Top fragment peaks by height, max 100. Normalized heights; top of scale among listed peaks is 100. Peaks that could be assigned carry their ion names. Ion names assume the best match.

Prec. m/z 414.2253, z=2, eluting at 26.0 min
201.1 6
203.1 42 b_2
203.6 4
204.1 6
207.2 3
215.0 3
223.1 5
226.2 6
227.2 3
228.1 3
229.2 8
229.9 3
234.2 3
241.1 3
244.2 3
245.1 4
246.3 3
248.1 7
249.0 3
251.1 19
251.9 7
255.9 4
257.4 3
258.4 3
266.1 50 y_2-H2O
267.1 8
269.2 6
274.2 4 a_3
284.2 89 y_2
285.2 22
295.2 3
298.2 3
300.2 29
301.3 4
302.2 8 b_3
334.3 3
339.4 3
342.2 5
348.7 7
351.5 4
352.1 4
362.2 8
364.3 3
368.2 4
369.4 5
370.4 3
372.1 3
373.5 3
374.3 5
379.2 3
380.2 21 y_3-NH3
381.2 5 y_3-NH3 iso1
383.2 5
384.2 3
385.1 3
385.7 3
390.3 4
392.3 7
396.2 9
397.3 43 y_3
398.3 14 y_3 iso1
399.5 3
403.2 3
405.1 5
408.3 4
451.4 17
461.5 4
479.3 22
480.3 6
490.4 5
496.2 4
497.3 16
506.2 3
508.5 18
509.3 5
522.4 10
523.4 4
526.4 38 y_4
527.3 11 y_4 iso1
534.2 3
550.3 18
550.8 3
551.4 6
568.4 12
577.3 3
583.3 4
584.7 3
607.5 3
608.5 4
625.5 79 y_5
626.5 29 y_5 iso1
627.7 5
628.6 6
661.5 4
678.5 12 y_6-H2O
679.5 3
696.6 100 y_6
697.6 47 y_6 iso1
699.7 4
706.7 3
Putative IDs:
1. MAVEIHK (confidence 98%)
Mods: none | Molecular formula: C36H62N10O10S | Mass error: -1.3 ppm | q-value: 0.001 | Residues whose order the peaks leave open: H6-K7

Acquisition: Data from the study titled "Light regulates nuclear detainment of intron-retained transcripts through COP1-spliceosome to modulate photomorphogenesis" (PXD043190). The sample comes from Arabidopsis thaliana. Experimental condition: genotype: DCS4 overexpression (Flag tag); treatment: immunoprecipitation bait DCS4 (Flag tag). Proteins were subjected to digestion with trypsin. Spectra were recorded on Orbitrap Fusion using HCD fragmentation. Fragment masses are of low resolution, good to about 0.5 m/z.